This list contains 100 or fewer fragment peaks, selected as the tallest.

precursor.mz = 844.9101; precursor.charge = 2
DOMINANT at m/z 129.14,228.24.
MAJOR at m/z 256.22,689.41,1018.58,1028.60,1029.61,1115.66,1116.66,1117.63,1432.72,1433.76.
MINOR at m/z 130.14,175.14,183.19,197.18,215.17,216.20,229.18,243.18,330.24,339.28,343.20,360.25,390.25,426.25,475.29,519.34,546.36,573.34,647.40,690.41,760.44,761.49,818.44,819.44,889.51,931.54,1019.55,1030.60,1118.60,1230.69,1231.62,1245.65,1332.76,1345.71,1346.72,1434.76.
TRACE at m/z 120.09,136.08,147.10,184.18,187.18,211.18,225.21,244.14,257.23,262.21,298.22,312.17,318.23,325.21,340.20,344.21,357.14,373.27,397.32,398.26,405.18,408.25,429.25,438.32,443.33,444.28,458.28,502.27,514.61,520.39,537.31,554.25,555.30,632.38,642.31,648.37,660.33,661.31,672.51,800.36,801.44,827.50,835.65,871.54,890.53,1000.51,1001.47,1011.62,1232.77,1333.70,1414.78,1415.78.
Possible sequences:
1) ELNSQVEELTADANR [very strong]
Modified residues: none
Protein match: non-specific serine/threonine protein kinase (A0A913YF68)
Species: Exaiptasia diaphana
Precursor neutral mass: 1687.806 Da
Order not fixed by the main ion series: E1-L2, A13-N14
Peak assignments:
1018.58: y9
1117.63: y10
1115.66: a10
647.40: y6
889.51: y8
360.25: y3
1019.55: y9+i
175.14: y1
760.44: y7
1118.60: y10+i
343.20: y3-NH3
215.17: a2
339.28: b3-H2O
546.36: y5
243.18: b2
426.25: b4-H2O
1245.65: y11
475.29: y4
761.49: y7+i
1332.76: y12
648.37: y6+i
1000.51: y9-H2O
458.28: y4-NH3
225.21: b2-H2O
890.53: y8+i
554.25: b5-H2O
357.14: b3
1333.70: y12+i
444.28: b4
800.36: b7
871.54: y8-H2O

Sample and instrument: The biological source of the sample is Exaiptasia diaphana. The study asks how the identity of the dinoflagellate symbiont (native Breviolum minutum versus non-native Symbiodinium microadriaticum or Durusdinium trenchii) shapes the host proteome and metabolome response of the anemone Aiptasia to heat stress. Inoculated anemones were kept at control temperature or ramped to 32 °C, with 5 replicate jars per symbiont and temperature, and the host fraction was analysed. Host fraction separated from symbionts by centrifugation, freeze-dried; proteins from metabolite-extraction pellet by filter-aided prep (SDC, reduction, alkylation, trypsin), C18 desalting; nanoLC C18 gradient, Orbitrap Fusion Lumos DDA top-20 HCD, ion-trap MS2. Sample details: material: host tissue fraction (symbionts removed). The peptides come from proteins digested with trypsin. The mass spectrometer used was Orbitrap Fusion Lumos, with HCD as the fragmentation method. Fragments were measured at unit resolution, so match them within 0.5 m/z.